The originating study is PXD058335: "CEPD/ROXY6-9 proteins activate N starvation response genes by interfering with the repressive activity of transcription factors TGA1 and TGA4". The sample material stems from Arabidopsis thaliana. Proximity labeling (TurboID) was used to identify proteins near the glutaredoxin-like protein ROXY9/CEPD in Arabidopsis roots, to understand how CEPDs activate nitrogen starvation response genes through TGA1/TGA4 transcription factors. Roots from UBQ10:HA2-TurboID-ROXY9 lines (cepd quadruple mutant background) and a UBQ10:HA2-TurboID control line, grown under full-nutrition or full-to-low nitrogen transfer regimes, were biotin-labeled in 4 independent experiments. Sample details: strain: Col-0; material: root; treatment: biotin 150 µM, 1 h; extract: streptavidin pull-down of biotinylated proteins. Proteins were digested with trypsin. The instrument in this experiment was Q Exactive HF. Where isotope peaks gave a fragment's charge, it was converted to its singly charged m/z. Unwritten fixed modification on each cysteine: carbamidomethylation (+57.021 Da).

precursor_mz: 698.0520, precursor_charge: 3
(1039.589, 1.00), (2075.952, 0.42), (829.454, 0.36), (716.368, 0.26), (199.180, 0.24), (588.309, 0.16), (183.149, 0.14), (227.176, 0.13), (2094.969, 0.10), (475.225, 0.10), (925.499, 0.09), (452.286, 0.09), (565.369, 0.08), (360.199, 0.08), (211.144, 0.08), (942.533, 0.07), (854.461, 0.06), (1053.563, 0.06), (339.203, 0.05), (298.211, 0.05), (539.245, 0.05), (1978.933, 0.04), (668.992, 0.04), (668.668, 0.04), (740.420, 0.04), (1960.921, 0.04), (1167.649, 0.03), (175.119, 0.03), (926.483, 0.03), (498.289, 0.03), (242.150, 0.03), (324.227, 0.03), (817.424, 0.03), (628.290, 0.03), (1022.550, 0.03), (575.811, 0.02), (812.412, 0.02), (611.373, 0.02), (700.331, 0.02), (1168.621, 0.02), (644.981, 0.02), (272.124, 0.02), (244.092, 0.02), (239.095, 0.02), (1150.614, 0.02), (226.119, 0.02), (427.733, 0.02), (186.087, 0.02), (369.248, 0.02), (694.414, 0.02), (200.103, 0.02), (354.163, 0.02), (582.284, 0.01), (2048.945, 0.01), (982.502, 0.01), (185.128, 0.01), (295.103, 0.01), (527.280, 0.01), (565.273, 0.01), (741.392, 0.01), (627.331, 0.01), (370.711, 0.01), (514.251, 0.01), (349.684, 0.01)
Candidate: IIAAT[Formyl]IENAQPILQIDNAR
Conf.: 0.80
Precursor neutral mass: 2091.134 Da
Annotation:
y1: 175.119
internal-PI-28: 183.149
internal-IA: 185.128
internal-NA: 186.087
a2: 199.180
internal-AQ: 200.103
internal-PI: 211.144
internal-QP: 226.119
b2: 227.176
internal-LQ: 242.150
internal-EN: 244.092
internal-AAT[Formyl]: 272.124
b3: 298.211
internal-PIL: 324.227
internal-QPI: 339.203
y6-18^2: 349.684
y3: 360.199
b4: 369.248
internal-QPIL: 452.286
y4: 475.225
b5: 498.289
internal-PILQI: 565.369
y10-17^2: 575.811
y5: 588.309
b6: 611.373
y6: 716.368
b7: 740.420
y13^2: 741.392
y7: 829.454
b8: 854.461
b9: 925.499
y8: 942.533
y9-17: 1022.550
y9: 1039.589
b10: 1053.563
b11: 1150.614
y10: 1167.649